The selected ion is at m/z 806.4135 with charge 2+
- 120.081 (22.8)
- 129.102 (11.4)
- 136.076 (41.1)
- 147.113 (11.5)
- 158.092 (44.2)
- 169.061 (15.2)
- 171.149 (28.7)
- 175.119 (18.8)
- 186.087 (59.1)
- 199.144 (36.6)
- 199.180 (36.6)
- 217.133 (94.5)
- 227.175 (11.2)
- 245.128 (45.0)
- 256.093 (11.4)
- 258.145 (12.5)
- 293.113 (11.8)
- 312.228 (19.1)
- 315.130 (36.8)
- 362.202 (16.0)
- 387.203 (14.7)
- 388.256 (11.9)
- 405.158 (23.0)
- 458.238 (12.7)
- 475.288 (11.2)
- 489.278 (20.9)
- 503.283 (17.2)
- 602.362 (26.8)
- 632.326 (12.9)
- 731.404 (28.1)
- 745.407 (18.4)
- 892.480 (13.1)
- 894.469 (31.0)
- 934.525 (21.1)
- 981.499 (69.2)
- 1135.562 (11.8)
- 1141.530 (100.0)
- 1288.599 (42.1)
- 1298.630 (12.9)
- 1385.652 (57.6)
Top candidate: LLPFC[+57.0215]SYELSNIR (0.99)
PTMs: carbamidomethylation on C5; Formula: C73H114N18O21S; Theoretical neutral mass: 1610.8127 Da; Precursor mass error: -0.1 ppm; Matched intensity: 64%; Source protein: Protein HGH1 homolog (LOC118280976, A0A9R0DJQ3); Taxon: Spodoptera frugiperda; Order not fixed by the main ion series: S10-I12
Marked peaks: 175.12 (y(1)), 489.28 (y(4)), 602.36 (y(5)), 731.40 (y(6)), 894.47 (y(7)), 981.50 (y(8)), 1141.53 (y(9)), 1288.60 (y(10)), 1385.65 (y(11)), 227.18 (b(2)), 158.09 (y(1)-NH3), 199.18 (a(2)), 217.13 (int(PF-CO)), 245.13 (int(PF)), 293.11 (int(YE)), 405.16 (int(PFC[+57.0215])), 120.08 (F immonium), 136.08 (Y immonium)

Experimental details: The study's record names Spodoptera frugiperda and Trichoplusia ni. Sample details: strain: Sf21; material: cells; extract: tryptic peptides, high pH reversed-phase prefractionated; method: MaxQuant Andromeda peak list, HCD FTMS. Proteins were subjected to digestion with trypsin. Processing: isotope clusters collapsed and converted to charge 1; other peaks left as measured.